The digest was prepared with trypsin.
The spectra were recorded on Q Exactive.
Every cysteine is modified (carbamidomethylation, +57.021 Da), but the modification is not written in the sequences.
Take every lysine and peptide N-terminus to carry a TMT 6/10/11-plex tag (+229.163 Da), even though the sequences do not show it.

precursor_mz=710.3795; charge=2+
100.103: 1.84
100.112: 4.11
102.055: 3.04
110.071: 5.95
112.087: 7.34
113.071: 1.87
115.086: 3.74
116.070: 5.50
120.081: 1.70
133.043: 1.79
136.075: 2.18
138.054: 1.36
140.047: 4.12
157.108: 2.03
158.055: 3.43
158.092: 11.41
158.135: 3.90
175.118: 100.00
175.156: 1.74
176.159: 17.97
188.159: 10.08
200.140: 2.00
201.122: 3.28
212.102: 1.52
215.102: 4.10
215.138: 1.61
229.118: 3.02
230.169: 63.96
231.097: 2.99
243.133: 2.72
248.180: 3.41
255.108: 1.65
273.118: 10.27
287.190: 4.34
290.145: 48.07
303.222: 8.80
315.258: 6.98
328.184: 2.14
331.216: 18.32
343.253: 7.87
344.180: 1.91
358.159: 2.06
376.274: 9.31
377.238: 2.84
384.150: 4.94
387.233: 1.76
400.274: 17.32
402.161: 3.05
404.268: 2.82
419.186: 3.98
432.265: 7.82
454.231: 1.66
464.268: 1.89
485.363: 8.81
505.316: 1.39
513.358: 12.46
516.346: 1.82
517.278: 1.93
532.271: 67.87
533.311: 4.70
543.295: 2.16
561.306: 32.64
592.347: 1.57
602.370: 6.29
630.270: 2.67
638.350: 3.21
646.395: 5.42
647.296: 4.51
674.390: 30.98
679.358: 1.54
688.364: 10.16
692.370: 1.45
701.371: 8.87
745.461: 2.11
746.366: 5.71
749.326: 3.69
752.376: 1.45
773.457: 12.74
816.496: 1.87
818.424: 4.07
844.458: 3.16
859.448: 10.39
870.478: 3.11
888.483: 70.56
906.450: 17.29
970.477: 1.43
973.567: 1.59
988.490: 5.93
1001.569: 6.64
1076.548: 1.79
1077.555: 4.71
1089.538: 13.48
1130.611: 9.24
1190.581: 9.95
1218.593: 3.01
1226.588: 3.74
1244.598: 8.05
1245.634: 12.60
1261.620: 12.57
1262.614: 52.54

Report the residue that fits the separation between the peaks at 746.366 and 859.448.
A difference of 113.082 is observed; it matches leucine or isoleucine (L/I), residue mass 113.084.

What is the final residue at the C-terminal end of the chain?
Arginine, i.e. R.

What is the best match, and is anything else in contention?
1. TTEIVDIEDR, confident, 99%

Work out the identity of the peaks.
102.055 imm(E), 112.087 imm(R-17), 157.108 y1-18, 158.092 y1-17, 175.118 y1, 201.122 internal DI-28, 215.102 internal VD, 215.138 internal EI-28, 229.118 internal DI, 230.169 intact tag, 231.097 internal TE, 243.133 internal EI, 273.118 y2-17, 290.145 y2, 303.222 a1, 328.184 internal IVD, 331.216 b1, 344.180 internal TEI, 358.159 internal DIE, 402.161 y3-17, 404.268 a2, 419.186 y3, 432.265 b2, 532.271 y4, 533.311 a3, 543.295 b3-18, 561.306 b3, 630.270 y5-17, 646.395 a4, 647.296 y5, 674.390 b4, 701.371 precursor-18^2, 745.461 a5, 746.366 y6, 773.457 b5, 859.448 y7, 870.478 b6-18, 888.483 b6, 970.477 y8-18, 973.567 a7, 988.490 y8, 1001.569 b7, 1089.538 y9, 1130.611 b8, 1245.634 b9

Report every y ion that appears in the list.
y1, y2, y3, y4, y5, y6, y7, y8 and y9.